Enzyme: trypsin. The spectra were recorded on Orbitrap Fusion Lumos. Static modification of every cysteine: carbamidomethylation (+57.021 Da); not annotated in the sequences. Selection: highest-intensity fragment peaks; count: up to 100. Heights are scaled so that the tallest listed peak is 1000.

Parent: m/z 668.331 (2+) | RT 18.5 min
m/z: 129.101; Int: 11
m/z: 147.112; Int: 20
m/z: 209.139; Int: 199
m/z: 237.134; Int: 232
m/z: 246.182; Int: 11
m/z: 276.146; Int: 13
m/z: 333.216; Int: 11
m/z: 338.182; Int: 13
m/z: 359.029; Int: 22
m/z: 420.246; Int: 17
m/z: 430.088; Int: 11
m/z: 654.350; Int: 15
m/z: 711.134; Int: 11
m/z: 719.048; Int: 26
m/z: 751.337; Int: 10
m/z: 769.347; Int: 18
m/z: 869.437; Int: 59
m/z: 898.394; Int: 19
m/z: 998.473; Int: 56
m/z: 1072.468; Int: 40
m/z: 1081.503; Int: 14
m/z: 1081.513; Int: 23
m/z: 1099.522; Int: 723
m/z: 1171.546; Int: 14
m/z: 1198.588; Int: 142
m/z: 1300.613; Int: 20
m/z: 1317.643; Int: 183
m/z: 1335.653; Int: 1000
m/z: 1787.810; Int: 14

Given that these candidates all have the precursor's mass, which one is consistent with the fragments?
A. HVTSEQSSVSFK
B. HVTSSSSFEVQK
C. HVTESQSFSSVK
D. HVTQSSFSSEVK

C fits best. Match counts for b and y ions: 8 for A, 6 for B, 12 for C and 7 for D.

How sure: 0.99
Assignments: 1335.65 is precursor, 1099.52 is y10, 237.13 is b2, 209.14 is a2, 1198.59 is y11, 869.44 is y8, 998.47 is y9, 1072.47 is b10-H2O, 1081.51 is y10-H2O, 147.11 is y1, 898.39 is b8-H2O, 769.35 is b7, 420.25 is y4, 654.35 is y6, 1171.55 is b11-H2O, 338.18 is b3, 246.18 is y2, 129.10 is y1-H2O, 333.22 is y3, 751.34 is b7-H2O